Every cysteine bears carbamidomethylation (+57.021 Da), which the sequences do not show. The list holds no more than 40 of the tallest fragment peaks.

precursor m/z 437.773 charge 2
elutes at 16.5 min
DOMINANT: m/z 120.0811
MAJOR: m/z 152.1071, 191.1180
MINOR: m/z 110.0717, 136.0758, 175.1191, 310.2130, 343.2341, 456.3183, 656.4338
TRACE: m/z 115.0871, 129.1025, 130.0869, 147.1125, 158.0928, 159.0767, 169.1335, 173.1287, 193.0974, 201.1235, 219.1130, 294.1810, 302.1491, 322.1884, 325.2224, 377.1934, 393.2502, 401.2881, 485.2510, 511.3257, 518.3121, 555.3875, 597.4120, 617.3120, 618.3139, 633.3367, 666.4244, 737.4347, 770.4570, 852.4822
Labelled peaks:
y_1 +K	147.1125
y_2 +K[+68.0262]	343.2341
y_3 +I	456.3183
y_4 +V	555.3875
y_5 +T	656.4338
b_2 +AF	219.1130
y_1-H2O	129.1025
y_1-NH3	130.0869
y_2-H2O	325.2224
y_6-H2O²⁺	393.2502
b_3-H2O	302.1491
a_2	191.1180
internal-TV-CO	173.1287
internal-TV	201.1235
internal-IK[+68.0262]	310.2130
imm(F)	120.0811
Peptide: AFTVIK[+68.0262]K
Probability correct: 0.99
Chemical formula: C43H71N9O10
Intensity explained: 58%
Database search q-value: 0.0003
From protein: Uroporphyrinogen decarboxylase (hemE, Q8X6X5)
Neutral mass: 873.531 Da
Order not fixed by the main ion series: A1-F2

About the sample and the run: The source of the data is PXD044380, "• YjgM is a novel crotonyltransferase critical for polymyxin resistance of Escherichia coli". In terms of species, the sample is from Escherichia coli. Whole-cell protein digested with trypsin; crotonyl-lysine peptides enriched with anti-crotonyl resin; nanoLC on a 15 cm C18 column with a 40 min gradient; NSI Q Exactive Plus MS/MS. Recorded for this sample: material: whole-cell protein; genotype: wild type; extract: crotonyl-lysine peptide enrichment. Enzymatic digestion was performed using trypsin. Ions fragmented via HCD.